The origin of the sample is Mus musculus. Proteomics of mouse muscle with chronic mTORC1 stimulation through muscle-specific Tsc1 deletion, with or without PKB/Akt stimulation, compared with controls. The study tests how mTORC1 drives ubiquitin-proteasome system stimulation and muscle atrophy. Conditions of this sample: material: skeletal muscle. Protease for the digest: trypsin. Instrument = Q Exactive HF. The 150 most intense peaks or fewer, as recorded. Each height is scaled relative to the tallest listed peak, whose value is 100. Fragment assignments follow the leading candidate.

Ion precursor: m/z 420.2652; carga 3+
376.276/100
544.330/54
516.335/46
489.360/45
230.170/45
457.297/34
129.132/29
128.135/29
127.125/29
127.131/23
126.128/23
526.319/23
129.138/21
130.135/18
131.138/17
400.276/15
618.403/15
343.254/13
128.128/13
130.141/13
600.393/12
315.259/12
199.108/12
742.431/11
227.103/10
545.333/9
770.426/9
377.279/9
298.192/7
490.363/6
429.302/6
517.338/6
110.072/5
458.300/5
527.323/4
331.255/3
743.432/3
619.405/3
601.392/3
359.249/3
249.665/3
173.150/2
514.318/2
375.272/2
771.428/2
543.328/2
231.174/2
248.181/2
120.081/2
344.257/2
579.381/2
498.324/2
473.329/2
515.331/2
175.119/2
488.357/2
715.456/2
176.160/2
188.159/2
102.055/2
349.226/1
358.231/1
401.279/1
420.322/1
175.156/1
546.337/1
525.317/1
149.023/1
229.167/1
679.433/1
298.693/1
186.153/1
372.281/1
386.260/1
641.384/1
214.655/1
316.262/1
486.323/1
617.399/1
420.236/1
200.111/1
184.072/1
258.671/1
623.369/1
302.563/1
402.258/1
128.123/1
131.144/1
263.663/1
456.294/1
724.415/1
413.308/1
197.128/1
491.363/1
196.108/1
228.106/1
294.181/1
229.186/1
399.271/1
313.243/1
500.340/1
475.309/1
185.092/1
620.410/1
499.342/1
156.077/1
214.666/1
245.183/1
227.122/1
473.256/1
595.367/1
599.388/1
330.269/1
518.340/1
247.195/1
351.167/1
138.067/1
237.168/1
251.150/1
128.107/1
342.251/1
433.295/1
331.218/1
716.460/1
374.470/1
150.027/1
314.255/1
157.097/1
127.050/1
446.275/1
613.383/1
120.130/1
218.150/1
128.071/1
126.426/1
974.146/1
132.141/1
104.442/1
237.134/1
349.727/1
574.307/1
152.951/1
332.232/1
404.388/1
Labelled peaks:
376.276  y(1) +K[+229.1629]
489.360  y(2) +I
245.183  y(2)(2+)
618.403  y(3) +E
715.456  y(4) +P
358.231  y(4)(2+)
343.254  b(1) +[+229.1629]-I
400.276  b(2) +G
457.297  b(3) +G
544.330  b(4) +S
641.384  b(5) +P
770.426  b(6) +E
359.249  y(1)-NH3
600.393  y(3)-H2O
349.226  y(4)-H2O(2+)
526.319  b(4)-H2O
623.369  b(5)-H2O
315.259  a(1)
372.281  a(2)
429.302  a(3)
516.335  a(4)
613.383  a(5)
742.431  a(6)
157.097  internal SP-CO
185.092  internal SP
199.108  internal PE-CO
227.103  internal PE
102.055  imm E
230.170  intact tag
126.128  reporter ion
127.125  reporter ion
127.131  reporter ion
128.123  reporter ion
128.128  reporter ion
128.135  reporter ion
129.132  reporter ion
129.138  reporter ion
130.135  reporter ion
130.141  reporter ion
131.138  reporter ion
131.144  reporter ion
132.141  reporter ion M+1
200.111  internal PE-CO M+1
228.106  internal PE M+1
231.174  intact tag M+1
316.262  a(1) M+1
344.257  b(1) M+1
349.727  y(4)-H2O(2+) M+1
377.279  y(1) M+1
401.279  b(2) M+1
458.300  b(3) M+1
490.363  y(2) M+1
491.363  y(2) M+2
517.338  a(4) M+1
518.340  a(4) M+2
527.323  b(4)-H2O M+1
545.333  b(4) M+1
546.337  b(4) M+2
601.392  y(3)-H2O M+1
619.405  y(3) M+1
620.410  y(3) M+2
716.460  y(4) M+1
743.432  a(6) M+1
771.428  b(6) M+1
Proposed sequence: [+229.1629]-IGGSPEIK[+229.1629] (99%)
PTMs: a TMT 6/10/11-plex tag on the N-terminus and a TMT 6/10/11-plex tag on K8
Calculated mass: 1257.7698 Da
Mass error: +3.1 ppm
Intensity explained: 90%
Bond coverage: 7 of 7
Source protein: Titin (Ttn, A2ASS6)
Species: Mus musculus